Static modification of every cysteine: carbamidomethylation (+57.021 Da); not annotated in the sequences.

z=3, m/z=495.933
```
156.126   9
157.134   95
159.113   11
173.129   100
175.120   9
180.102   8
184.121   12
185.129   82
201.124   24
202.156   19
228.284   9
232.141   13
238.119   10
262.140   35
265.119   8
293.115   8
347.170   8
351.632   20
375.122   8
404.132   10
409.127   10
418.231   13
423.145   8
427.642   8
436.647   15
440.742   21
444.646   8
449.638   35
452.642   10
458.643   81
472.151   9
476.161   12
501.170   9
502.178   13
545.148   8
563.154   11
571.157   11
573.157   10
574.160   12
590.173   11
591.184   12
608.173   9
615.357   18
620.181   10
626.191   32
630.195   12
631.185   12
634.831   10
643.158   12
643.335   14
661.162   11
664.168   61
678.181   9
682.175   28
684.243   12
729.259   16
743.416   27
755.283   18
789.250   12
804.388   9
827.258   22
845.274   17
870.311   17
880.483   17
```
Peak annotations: {"615.357": "y5", "743.416": "y6", "880.483": "y7", "440.742": "y7²⁺", "643.335": "y10²⁺", "201.124": "b2", "173.129": "a2"}
Top candidate: SLEYLHQTNRPK (confidence 0.90)
Modified residues: none | Monoisotopic mass: 1484.7736 Da | Intensity explained: 18% | Observed mass: 1484.777 Da | Order not fixed by the main ion series: S1-L2, E3-L5, T8-K12

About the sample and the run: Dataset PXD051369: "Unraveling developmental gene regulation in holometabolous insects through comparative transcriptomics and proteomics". This sample is of Bombyx mori origin. Conditions of this sample: material: whole animal; time: egg, freshly laid (white); stage: egg. Peptides were produced with trypsin as the protease. Instrument = Orbitrap Exploris 480; fragmentation = HCD.